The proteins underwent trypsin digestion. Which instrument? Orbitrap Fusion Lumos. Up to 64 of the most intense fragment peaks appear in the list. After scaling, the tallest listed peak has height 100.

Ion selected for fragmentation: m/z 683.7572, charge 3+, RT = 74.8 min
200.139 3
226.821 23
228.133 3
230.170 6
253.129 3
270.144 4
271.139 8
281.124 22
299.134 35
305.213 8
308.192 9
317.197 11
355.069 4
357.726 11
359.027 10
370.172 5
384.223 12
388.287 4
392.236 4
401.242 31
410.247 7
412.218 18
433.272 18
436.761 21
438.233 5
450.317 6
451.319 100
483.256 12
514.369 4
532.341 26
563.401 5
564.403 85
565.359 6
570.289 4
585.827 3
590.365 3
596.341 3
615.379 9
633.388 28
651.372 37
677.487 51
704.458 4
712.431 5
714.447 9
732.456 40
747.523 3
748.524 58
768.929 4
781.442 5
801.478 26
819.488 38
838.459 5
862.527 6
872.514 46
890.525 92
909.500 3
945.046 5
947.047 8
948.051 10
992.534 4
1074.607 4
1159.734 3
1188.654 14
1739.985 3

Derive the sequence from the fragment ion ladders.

A neutral mass of 2048.250 Da follows from the precursor at m/z 683.7572 with charge 3+.

Reading from the C-terminal end, the y series starts at water plus a proton (19.018):
y1 451.319: +432.301 = K(+304.21)
y2 564.403: +113.084 = L/I
y3 677.487: +113.084 = L/I
y4 748.524: +71.037 = A
y ion 1159.734: +411.210 = an unresolved gap
Intact peptide (MH+) less the final y ion: 889.52 = an unresolved gap

For the b series, read from the N-terminus and start from a proton (1.007):
b1 433.272: +432.265 = Q with the terminal +304.21
b2 532.341: +99.069 = V
b3 633.388: +101.047 = T
b4 732.456: +99.068 = V
b5 819.488: +87.032 = S
b6 890.525: +71.037 = A
b8 1074.607: +184.082 = possibly P + S
b9 1188.654: +114.047 = N

Joining the ladders at b 1188.654 and y 748.524: 113.09 = L/I

These singly charged ions give only part of the sequence: (tmtpro)-QVTVSA{184.082}NLALLK(tmtpro). Mass does not tell L from I, so L stands for either.

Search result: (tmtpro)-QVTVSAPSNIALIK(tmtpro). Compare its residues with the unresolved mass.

184.082 = PS (calculated 184.085)
Calculated mass 2048.249 Da; observed 2048.250 Da.

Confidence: 99%
Fragment ions:
200.14: internal-NI-CO
228.13: internal-NI
281.12: internal-PSN-H2O
299.13: internal-PSN
305.21: whole tag
370.17: internal-APSN
412.22: internal-PSNI
433.27: b1
451.32: y1
483.26: internal-PSNIA
532.34: b2
564.40: y2
596.34: internal-PSNIAL
615.38: b3-H2O
633.39: b3
677.49: y3
704.46: a4
714.45: b4-H2O
732.46: b4
748.52: y4
801.48: b5-H2O
819.49: b5
862.53: a6
872.51: b6-H2O
890.53: b6
1074.61: b8
1159.73: y8
1188.65: b9
Further peaks fit a co-eluting peptide: (tmtpro)-YVDVGATYYFNK(tmtpro), 3+, precursor 683.37. Ions: y2 565.36, y3 712.43, b4 781.44, b5 838.46, b6 909.50